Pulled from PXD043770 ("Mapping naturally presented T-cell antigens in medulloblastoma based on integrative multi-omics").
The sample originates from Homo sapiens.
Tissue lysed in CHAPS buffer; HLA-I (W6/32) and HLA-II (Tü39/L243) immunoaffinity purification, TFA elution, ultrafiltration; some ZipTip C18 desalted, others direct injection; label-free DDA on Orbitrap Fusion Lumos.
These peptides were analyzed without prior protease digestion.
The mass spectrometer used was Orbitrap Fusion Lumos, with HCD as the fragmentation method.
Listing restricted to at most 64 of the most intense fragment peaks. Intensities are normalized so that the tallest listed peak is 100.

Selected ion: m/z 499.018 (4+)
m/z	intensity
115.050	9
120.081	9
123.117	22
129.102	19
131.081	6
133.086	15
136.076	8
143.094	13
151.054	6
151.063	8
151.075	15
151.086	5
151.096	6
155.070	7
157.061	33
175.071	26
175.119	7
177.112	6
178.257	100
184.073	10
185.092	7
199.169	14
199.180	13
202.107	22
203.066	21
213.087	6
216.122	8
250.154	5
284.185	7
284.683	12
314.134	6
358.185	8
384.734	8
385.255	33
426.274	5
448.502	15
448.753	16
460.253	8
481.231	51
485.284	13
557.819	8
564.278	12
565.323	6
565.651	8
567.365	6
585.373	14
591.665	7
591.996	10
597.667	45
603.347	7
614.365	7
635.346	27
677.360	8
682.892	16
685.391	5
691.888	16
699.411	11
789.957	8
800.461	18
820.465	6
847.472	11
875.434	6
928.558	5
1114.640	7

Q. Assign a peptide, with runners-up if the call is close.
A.
1. SDPDTLHIWKTNSLPLR	99%

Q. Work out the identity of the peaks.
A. 597.667 (y15^3) | 385.255 (y3) | 175.071 (a2) | 203.066 (b2) | 800.461 (y7) | 448.753 (y15^4 isotope) | 682.892 (y11^2) | 448.502 (y15^4) | 585.373 (y5) | 564.278 (internal-PDTLH) | 847.472 (y14^2) | 699.411 (y6) | 677.360 (internal-PDTLHI) | 557.819 (y9^2) | 789.957 (y13^2) | 1114.640 (y9) | 175.119 (y1) | 284.185 (y5-H2O^2) | 614.365 (y10^2) | 565.323 (y14^3) | 567.365 (y5-H2O) | 314.134 (internal-PDT) | 928.558 (y8)